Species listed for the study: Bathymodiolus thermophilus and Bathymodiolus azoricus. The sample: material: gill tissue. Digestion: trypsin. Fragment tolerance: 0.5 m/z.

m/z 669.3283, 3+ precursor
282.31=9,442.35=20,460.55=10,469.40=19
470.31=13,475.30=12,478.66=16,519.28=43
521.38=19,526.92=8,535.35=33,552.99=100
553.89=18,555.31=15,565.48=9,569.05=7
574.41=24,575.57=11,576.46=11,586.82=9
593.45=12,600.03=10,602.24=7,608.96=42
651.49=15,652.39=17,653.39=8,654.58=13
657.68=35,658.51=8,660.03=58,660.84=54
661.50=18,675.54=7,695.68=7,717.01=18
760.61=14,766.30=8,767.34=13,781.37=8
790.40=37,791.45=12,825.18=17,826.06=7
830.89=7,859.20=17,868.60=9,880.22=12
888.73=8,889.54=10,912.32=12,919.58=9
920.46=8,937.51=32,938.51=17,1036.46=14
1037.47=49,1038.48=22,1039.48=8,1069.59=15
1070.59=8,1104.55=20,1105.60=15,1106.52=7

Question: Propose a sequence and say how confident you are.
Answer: DNQEDKEPLFDTVNTLK [99%]

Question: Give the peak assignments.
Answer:
  469.40 y(8)^2
  475.30 y(4)
  478.66 b(8)^2
  535.35 b(9)^2
  574.41 y(5) or y(10)^2
  602.24 b(5)
  608.96 b(10)^2
  675.54 y(6)
  717.01 b(12)^2
  760.61 y(13)^2
  766.30 b(13)^2
  790.40 y(7)
  791.45 y(7) isotope
  825.18 y(14)^2
  859.20 b(7)
  937.51 y(8)
  938.51 y(8) isotope
  1069.59 b(9)
  1070.59 b(9) isotope

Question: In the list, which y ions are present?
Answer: y4, y6, y7, y8, y13 and y14.

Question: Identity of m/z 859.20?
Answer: The peak at m/z 859.20 is assigned to b(7), which represents the first 7 residues (DNQEDKE), charge 1+.